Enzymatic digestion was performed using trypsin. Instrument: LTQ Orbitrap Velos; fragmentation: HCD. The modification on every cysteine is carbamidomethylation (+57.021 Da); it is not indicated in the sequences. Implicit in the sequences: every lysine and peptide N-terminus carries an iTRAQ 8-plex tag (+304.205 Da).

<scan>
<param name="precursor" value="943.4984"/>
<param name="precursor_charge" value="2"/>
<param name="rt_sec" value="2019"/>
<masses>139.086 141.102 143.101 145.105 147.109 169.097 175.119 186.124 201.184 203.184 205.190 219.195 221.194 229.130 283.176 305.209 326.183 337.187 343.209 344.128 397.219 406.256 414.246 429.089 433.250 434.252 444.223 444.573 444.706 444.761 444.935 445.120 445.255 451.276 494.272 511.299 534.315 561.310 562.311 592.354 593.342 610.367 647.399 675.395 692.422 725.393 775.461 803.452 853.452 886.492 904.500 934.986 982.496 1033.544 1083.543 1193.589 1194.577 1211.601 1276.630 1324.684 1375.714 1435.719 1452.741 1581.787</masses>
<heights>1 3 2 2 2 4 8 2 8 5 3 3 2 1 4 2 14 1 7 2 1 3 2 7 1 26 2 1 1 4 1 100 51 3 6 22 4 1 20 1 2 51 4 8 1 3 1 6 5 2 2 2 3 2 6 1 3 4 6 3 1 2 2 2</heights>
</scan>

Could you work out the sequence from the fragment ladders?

The neutral mass of the precursor (m/z 943.4984, 2+) is 1884.982 Da.

From a start of water plus a proton (19.018), the y ions read from the C-terminal end:
y1 175.119: +156.101 = R
y3 343.209: +168.090 = possibly A + P
y4 414.246: +71.037 = A
y5 511.299: +97.053 = P
y6 610.367: +99.068 = V
y7 725.393: +115.026 = D
y8 853.452: +128.059 = Q
y9 982.496: +129.044 = E
y10 1083.543: +101.047 = T
y11 1211.601: +128.058 = Q
y12 1324.684: +113.083 = L/I
y13 1452.741: +128.057 = Q
Between the last y ion and the whole peptide (MH+): 433.25 = E with the terminal +304.21

For the b series, read from the N-terminus and start from a proton (1.007):
b1 434.252: +433.245 = E with the terminal +304.21
b2 562.311: +128.059 = Q
b3 675.395: +113.084 = L/I
b4 803.452: +128.057 = Q
b5 904.500: +101.048 = T
b6 1033.544: +129.044 = E
b8 1276.630: +243.086 = possibly D + Q, or E + N, or G + W

Reading, N- to C-terminus: EQLQTEQDVPA[gap 168.090]R (unresolved stretches are given as masses). Each L may be isoleucine.

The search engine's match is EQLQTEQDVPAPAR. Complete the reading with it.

PA accounts for the 168.090 gap (calc. 168.090).
The whole peptide comes to 1884.985 Da, against 1884.982 measured.

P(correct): 99%
What each peak is: [(610.37, "y_6"), (434.25, "b_1"), (511.30, "y_5"), (562.31, "b_2"), (326.18, "y_3-NH3"), (675.40, "b_3"), (175.12, "y_1"), (343.21, "y_3"), (803.45, "b_4"), (1083.54, "y_10"), (494.27, "y_5-NH3"), (1276.63, "b_8"), (853.45, "y_8"), (534.32, "a_2"), (169.10, "int(PA)"), (1211.60, "y_11"), (647.40, "a_3"), (141.10, "int(PA-CO)"), (406.26, "a_1"), (982.50, "y_9"), (1324.68, "y_12"), (1194.58, "y_11-NH3"), (725.39, "y_7"), (593.34, "y_6-NH3"), (1033.54, "b_6"), (934.99, "p-NH3(2+)"), (414.25, "y_4"), (1452.74, "y_13"), (904.50, "b_5"), (1435.72, "y_13-NH3"), (305.21, "whole tag"), (886.49, "b_5-H2O"), (397.22, "y_4-NH3"), (1193.59, "y_11-H2O"), (337.19, "int(PAPA)"), (229.13, "y_2-NH3"), (775.46, "a_4")]